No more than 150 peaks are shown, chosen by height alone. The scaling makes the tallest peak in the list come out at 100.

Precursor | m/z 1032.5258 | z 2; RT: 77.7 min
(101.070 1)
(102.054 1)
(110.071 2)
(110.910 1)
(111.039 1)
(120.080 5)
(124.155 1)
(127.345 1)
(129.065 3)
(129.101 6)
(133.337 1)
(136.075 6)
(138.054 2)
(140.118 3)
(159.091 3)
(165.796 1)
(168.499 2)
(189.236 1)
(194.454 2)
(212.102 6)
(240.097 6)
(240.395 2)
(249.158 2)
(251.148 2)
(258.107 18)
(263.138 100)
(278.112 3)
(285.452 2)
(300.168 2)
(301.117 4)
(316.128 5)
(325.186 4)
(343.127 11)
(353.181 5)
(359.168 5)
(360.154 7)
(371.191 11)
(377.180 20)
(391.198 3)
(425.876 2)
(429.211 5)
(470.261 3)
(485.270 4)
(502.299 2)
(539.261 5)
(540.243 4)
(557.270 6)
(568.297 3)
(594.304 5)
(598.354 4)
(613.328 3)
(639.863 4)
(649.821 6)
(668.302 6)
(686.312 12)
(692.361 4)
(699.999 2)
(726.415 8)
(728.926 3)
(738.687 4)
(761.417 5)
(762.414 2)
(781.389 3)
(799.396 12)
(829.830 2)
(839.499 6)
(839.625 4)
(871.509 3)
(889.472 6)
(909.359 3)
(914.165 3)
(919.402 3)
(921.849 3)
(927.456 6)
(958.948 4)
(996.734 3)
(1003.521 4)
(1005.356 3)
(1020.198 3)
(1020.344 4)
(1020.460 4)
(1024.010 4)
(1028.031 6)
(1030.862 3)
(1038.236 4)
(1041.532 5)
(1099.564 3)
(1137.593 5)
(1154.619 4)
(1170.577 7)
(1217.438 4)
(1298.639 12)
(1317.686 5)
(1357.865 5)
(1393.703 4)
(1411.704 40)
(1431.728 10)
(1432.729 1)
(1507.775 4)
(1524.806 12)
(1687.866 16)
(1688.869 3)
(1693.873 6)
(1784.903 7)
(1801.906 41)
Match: EQIWEIQKDQLLYNPF
Confidence: high
Close rivals: none
Modifications: none | Mass error: +0.3 ppm | Intensity explained: 66% | Bonds covered: 12 of 15 | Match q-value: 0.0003 | Protein match: Polypeptide N-acetylgalactosaminyltransferase (GALNT3, A0AAA9S5W3) | Position in protein: 586-601 | Taxon: Bos taurus | Residues the ladder does not order: E1-Q2, K8-D9, P15-F16
Fragment ions:
y2 +PF	263.138
y3 +N	377.180
y4 +Y	540.243
y9	1137.593
y12 +EIQ	1507.775
y13 +W	1693.873
b2 +EQ	258.107
b3 +I	371.191
b4 +W	557.270
b5 +E	686.312
b6 +I	799.396
b7 +Q	927.456
b9 +KD	1170.577
b10 +Q	1298.639
b10^2+	649.821
b11 +L	1411.704
b12 +L	1524.806
b13 +Y	1687.866
b14 +N	1801.906
y3-18	359.168
y3-17	360.154
b2-18	240.097
b3-18	353.181
b4-18	539.261
b5-18	668.302
b6-18	781.389
b11-18	1393.703
a1	102.054
parent-17^2+	1024.010
int(NP)	212.102
int(YN)	278.112
int(IW)	300.168
int(WE)	316.128
int(LYN)	391.198
int(IWE)	429.211
int(DQLL)	470.261
int(IQKD)	485.270
immonium Q	101.070
immonium F	120.080
immonium Y	136.075
immonium W	159.091
b13 M+1	1688.869

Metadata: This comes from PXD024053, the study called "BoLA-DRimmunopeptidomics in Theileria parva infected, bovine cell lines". Derived from Bos taurus. Digestion enzyme: none used.